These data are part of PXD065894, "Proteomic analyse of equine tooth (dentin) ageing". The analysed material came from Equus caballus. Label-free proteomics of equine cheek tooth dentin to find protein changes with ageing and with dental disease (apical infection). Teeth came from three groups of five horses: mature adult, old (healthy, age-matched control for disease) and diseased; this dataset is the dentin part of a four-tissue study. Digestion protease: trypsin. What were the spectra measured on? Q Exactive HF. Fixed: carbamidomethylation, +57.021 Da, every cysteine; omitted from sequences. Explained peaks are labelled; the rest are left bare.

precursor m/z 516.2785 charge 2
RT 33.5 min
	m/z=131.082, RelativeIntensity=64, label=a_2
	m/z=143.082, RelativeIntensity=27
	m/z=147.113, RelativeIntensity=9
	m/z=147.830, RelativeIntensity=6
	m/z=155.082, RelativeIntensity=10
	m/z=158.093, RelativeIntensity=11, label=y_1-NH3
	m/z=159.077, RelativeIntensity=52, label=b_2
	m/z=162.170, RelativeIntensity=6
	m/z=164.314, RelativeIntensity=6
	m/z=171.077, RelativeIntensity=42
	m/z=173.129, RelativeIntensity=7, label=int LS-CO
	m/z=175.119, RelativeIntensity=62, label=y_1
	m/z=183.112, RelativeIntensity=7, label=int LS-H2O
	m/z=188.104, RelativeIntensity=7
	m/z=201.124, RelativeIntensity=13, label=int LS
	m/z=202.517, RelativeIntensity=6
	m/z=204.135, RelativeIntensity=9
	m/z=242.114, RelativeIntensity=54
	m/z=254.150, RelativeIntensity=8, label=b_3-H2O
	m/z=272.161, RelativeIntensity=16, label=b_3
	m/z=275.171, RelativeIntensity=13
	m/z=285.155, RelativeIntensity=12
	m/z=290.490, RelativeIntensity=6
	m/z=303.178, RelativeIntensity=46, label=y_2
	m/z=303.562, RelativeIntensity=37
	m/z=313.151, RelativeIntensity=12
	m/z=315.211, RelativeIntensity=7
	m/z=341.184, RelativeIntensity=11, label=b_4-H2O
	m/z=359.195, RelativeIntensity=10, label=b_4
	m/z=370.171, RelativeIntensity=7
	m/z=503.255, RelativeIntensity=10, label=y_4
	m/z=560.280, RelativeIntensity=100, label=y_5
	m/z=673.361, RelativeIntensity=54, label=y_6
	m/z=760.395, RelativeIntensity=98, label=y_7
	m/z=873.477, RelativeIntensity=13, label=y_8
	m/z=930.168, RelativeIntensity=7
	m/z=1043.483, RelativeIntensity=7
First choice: SALSLGAEQR [0.99]
Modifications: none | Molecular formula: C42H74N14O16 | Share of listed intensity explained: 67% | Bonds covered: 7 of 9 | Neutral mass: 1030.542 Da